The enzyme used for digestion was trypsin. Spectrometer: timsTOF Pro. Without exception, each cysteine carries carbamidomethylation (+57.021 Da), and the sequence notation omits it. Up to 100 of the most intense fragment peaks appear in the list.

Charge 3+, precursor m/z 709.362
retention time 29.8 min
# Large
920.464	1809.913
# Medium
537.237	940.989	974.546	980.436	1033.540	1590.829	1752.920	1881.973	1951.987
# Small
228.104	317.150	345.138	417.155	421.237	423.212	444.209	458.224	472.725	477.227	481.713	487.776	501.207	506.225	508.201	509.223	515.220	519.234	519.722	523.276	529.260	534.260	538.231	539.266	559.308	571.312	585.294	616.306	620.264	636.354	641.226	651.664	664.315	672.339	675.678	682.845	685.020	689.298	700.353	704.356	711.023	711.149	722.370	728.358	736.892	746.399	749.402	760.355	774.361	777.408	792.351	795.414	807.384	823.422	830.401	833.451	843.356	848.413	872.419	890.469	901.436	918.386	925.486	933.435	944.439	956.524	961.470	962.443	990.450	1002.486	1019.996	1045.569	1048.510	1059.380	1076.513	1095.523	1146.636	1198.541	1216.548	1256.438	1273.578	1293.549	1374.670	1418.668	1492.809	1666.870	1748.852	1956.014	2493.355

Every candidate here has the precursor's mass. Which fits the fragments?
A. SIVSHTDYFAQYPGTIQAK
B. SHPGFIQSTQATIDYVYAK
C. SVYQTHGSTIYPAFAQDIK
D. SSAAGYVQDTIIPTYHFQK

Result: D, SSAAGYVQDTIIPTYHFQK. A count of matched b and y ions gives 1 for A, 1 for B, 1 for C and 15 for D.

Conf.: very strong
Marked peaks: b4+ 317.150 | int(VQDT) 444.209 | int(QDTI) 458.224 | int(YVQD) 506.225 | b6+ 537.237 | y4+ 559.308 | y5+ 722.370 | y12-H2O++ 736.892 | int(PTYHFQ) 774.361 | y13++ 795.414 | y6+ 823.422 | y7+ 920.464 | y16++ 940.989 | b10+ 980.436 | y18++ 1019.996 | y8+ 1033.540 | y9+ 1146.636 | y14+ 1752.920 | y15+ 1809.913 | y17+ 1951.987